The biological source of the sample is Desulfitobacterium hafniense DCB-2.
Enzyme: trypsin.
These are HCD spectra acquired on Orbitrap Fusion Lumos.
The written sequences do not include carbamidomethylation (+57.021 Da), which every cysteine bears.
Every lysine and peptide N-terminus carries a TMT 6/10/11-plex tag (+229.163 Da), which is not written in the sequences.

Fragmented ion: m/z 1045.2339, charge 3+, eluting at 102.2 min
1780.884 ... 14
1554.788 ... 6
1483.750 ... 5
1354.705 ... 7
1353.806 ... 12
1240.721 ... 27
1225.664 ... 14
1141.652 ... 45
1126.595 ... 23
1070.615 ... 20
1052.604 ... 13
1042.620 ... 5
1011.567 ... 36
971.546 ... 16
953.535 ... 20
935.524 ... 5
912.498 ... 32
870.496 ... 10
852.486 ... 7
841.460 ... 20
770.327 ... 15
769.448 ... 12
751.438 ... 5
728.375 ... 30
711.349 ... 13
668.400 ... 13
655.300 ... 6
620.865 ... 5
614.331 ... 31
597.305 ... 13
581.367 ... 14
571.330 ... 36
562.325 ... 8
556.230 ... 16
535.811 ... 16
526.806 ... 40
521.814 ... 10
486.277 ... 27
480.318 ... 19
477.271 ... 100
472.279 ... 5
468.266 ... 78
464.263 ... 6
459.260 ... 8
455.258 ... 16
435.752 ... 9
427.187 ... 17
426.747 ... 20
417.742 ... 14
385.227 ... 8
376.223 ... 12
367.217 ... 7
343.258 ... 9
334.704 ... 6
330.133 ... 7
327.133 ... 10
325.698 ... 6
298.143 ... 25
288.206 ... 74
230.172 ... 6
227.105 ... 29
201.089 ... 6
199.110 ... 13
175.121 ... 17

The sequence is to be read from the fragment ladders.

Precursor m/z 1045.2339 at 3+ works out to 3132.680 Da neutral mass.

Start at 19.018 (water plus a proton) and follow the y series from the C-terminus:
y1 175.121: +156.103 = R
y2 288.206: +113.085 = L/I
y? 614.331: +326.125 = possibly Y + Y
y? 728.375: +114.044 = N
y? 841.460: +113.085 = L/I
y? 912.498: +71.038 = A
y? 1011.567: +99.069 = V
y? 1126.595: +115.028 = D
y? 1225.664: +99.069 = V
y? 1354.705: +129.041 = E
y? 1483.750: +129.045 = E
y? 1554.788: +71.038 = A
y? 1780.884: +226.096 = a gap (could be E + P, in either order)
Beyond the last y ion, up to the whole peptide (MH+): 1352.80 = residues left unassigned

b ladder, starting at 1.007 for a proton, read from the N-terminus:
b1 343.258: +342.251 = L/I with the terminal +229.16
b2 480.318: +137.060 = H
b3 581.367: +101.049 = T
b4 668.400: +87.033 = S
b5 769.448: +101.048 = T
b6 870.496: +101.048 = T
b7 971.546: +101.050 = T
b8 1070.615: +99.069 = V
b9 1141.652: +71.037 = A
b10 1240.721: +99.069 = V
b11 1353.806: +113.085 = L/I

From these steps alone: LHTSTTTVAVL[226.096 Da]AEEVDVALN[326.125 Da]LR. Mass does not tell L from I, so L stands for either.

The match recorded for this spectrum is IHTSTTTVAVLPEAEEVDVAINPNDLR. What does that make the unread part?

226.096: PE, 226.095 by calculation
326.125: PND, 326.123 by calculation
Whole peptide: calculated 3132.651 Da, measured 3132.680.

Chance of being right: 0.99
Peak identities: y1 at 175.121; int(PE-CO) at 199.110; int(EA) at 201.089; int(PE) at 227.105; tag ion at 230.172; y2 at 288.206; int(PEA) at 298.143; b4-H2O^2 at 325.698; int(PND) at 327.133; int(EAE) at 330.133; b4^2 at 334.704; b1 at 343.258; b5-H2O^2 at 376.223; b5^2 at 385.227; b6-H2O^2 at 426.747; int(PEAE) at 427.187; b6^2 at 435.752; b7-H2O^2 at 477.271; b2 at 480.318; b7^2 at 486.277; b8-H2O^2 at 526.806; b8^2 at 535.811; int(PEAEE) at 556.230; b9-H2O^2 at 562.325; b9^2 at 571.330; b3 at 581.367; y5-NH3 at 597.305; y5 at 614.331; b10^2 at 620.865; int(PEAEEV) at 655.300; b4 at 668.400; y6-NH3 at 711.349; y6 at 728.375; b5-H2O at 751.438; b5 at 769.448; y7 at 841.460; b6-H2O at 852.486; b6 at 870.496; y8 at 912.498; b7-H2O at 953.535; b7 at 971.546; y9 at 1011.567; a8 at 1042.620; b8-H2O at 1052.604; b8 at 1070.615; y10 at 1126.595; b9 at 1141.652; y11 at 1225.664; b10 at 1240.721; b11 at 1353.806; y12 at 1354.705; y13 at 1483.750; y14 at 1554.788; y16 at 1780.884